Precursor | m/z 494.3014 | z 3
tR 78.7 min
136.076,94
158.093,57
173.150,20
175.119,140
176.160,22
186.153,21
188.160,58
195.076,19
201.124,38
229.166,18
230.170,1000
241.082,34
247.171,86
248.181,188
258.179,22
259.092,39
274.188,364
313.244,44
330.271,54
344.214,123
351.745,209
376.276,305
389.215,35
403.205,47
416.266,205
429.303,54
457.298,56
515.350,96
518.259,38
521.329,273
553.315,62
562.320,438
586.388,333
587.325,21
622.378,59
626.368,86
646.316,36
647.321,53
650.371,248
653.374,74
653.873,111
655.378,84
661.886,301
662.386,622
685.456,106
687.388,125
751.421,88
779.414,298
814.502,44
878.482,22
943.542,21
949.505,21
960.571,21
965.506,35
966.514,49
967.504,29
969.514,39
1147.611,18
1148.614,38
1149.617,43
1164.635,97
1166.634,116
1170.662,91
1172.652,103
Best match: K[TMT6plex]YEEVARK[TMT6plex] - very likely; else [TMT6plex]-KYEEVARK[TMT6plex] - long shot
Mods: a TMT 6/10/11-plex tag on K1 and a TMT 6/10/11-plex tag on K8
Error: +0.6 ppm
Share of listed intensity explained: 52%
Backbone bonds with an ion: 6 of 7
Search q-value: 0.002
Stretches of unproven order: A6-R7
Ions assigned (best match):
  136.076 imm. Y
  230.170 tag ion
  258.179 y2-NH3++
  330.271 a1
  351.745 y4++
  376.276 y1
  416.266 y5++
  515.350 y2-NH3
  521.329 b2
  553.315 b7++
  562.320 y7++
  586.388 y3-NH3
  622.378 a3
  650.371 b3
  685.456 y4-NH3
  751.421 a4
  779.414 b4
  814.502 y5-NH3
  878.482 b5
  943.542 y6-NH3
  960.571 y6

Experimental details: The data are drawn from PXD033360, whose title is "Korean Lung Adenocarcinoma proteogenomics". Origin (species): Homo sapiens. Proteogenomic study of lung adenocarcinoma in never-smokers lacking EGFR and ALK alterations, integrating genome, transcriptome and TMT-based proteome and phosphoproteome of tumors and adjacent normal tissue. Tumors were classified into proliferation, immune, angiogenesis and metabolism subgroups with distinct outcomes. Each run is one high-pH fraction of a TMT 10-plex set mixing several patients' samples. Conditions of this sample: material: lung tissue; clinical group: never-smoker lung adenocarcinoma without EGFR or ALK alteration; extract: tryptic peptides, high-pH reversed-phase fraction, global proteome; fraction: 14. Digestion enzyme: trypsin. Peptides were fragmented with HCD and the spectra were recorded on Q Exactive.